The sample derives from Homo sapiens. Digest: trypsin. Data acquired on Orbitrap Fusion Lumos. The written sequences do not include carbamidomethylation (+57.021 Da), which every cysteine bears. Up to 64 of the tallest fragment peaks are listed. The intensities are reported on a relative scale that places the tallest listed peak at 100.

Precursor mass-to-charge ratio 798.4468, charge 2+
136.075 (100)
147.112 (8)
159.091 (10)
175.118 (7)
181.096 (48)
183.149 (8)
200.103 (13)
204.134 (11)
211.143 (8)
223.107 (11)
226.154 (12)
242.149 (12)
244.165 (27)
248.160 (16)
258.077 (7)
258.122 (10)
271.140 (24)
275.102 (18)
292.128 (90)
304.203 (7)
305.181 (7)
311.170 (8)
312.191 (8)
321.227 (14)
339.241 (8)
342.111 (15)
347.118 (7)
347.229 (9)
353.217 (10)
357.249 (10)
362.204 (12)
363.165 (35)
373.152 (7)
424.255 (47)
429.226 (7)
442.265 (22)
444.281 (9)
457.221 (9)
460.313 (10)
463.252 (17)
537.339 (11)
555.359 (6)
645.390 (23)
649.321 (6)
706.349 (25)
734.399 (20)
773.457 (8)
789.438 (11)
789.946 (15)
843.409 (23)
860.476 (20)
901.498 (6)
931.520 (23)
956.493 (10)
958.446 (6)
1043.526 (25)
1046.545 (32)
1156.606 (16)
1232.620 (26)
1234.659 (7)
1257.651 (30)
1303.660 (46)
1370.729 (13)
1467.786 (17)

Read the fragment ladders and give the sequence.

Converting the precursor at m/z 798.4468 (2+) to neutral mass gives 1594.879 Da.

y-ion ladder, read starting at the C-terminus, from H2O plus a proton (19.018):
y1 147.112: +128.094 = K
y2 204.134: +57.022 = G
y3 305.181: +101.047 = T
y4 362.204: +57.023 = G
y5 463.252: +101.048 = T
y6 649.321: +186.069 = W
y7 706.349: +57.028 = G
y8 843.409: +137.060 = H
y9 956.493: +113.084 = L/I
y10 1043.526: +87.033 = S
y11 1156.606: +113.080 = L/I
y12 1257.651: +101.045 = T
y13 1370.729: +113.078 = L/I
y14 1467.786: +97.057 = P
From: last y ion; to: whole peptide (MH+); difference: 128.10 = K

b ladder from the N-terminus, baseline proton = 1.007:
b2 226.154: +225.147 = a gap, perhaps K + P
b3 339.241: +113.087 = L/I

It matches KPLTLSLHGWTGTGK, which is 1594.883 Da by calculation. Note that the steps do not separate L from I.

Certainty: 99%
Assigned peaks: y_1 147.112 | y_2 204.134 | y_3 305.181 | y_4 362.204 | y_5 463.252 | y_6 649.321 | y_7 706.349 | y_8 843.409 | y_9 956.493 | y_10 1043.526 | y_11 1156.606 | y_12 1257.651 | y_13 1370.729 | y_14 1467.786 | y_14++ 734.399 | b_2 226.154 | b_3 339.241 | b_3-H2O 321.227 | parent-H2O++ 789.438 | int PLT 312.191 | immonium W 159.091 | parent-H2O++ isotope 789.946
Probable co-eluting peptide: YQAWDASQGQLVTK, charge 2, m/z 797.89; its peaks: y_2 248.160 | b_2 292.128 | y_3 347.229 | b_3 363.165 | y_4 460.313 | y_6 645.390 | y_8 860.476 | y_9 931.520 | y_10 1046.545 | y_11 1232.620 | y_12 1303.660